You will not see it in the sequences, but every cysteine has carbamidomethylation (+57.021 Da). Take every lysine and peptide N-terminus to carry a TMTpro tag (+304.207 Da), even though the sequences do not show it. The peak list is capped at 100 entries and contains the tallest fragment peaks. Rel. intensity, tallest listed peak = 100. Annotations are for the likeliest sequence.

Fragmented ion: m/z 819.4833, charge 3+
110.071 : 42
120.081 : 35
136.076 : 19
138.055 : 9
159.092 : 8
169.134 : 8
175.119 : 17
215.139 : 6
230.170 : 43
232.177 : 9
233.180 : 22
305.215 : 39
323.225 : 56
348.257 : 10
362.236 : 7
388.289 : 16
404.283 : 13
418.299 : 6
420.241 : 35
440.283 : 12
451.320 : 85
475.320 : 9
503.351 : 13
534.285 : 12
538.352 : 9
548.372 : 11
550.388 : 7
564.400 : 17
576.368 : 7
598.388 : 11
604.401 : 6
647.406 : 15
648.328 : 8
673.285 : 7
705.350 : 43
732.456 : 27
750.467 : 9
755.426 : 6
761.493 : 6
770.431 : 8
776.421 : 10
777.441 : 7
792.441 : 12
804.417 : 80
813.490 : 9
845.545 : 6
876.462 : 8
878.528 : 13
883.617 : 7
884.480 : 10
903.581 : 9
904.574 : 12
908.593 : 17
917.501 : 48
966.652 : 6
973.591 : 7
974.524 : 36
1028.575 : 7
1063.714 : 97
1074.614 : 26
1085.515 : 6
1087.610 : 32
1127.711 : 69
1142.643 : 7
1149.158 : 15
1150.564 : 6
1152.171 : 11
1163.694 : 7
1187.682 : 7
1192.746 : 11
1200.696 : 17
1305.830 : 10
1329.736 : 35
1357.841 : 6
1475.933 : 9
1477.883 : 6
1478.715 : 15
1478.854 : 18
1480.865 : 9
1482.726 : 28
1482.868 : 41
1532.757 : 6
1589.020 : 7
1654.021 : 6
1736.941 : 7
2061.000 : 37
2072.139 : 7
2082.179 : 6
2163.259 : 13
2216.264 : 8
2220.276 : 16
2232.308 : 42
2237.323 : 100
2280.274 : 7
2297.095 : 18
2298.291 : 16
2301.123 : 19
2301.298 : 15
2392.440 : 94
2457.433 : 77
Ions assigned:
ion	m/z
y1	451.320
y2	883.617
y4	1127.711
b1	420.241
b2	534.285
b3	648.328
b4	705.350
b5	804.417
b6	917.501
b7	974.524
b8	1087.610
b9	1200.696
b10	1329.736
y4-CH4SO	1063.714
y9-CH4SO	1589.020
a5	776.421
cleaved tag	305.215
Peptide: DNNGVIGLLEPM(ox)KK
Confidence: 0.99
Molecular formula: C90[13C]21H189N21[15N]6O31S | Calculated monoisotopic mass: 2455.4290 Da | Precursor error: -0.4 ppm | Bond coverage: 12 of 13 | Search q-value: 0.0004 | Protein match: Regulator of chromosome condensation 1 (Rcc1, A0A8I6AEW5) | Precursor neutral mass: 2455.428 Da | Residues the ladder does not order: P11-M12
Probably co-isolated: GITALQADIK, 2+, precursor 819.51. Ions: b2 475.320, y2 564.400, b3 576.368, b4 647.406, y4 750.467, y5 878.528, b8 1074.614, y8 1163.694

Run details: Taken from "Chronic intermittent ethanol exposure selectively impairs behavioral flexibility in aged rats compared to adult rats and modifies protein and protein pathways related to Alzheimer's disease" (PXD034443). Sampled organism(s): Rattus norvegicus. Digested with trypsin. Recorded on Q Exactive HF.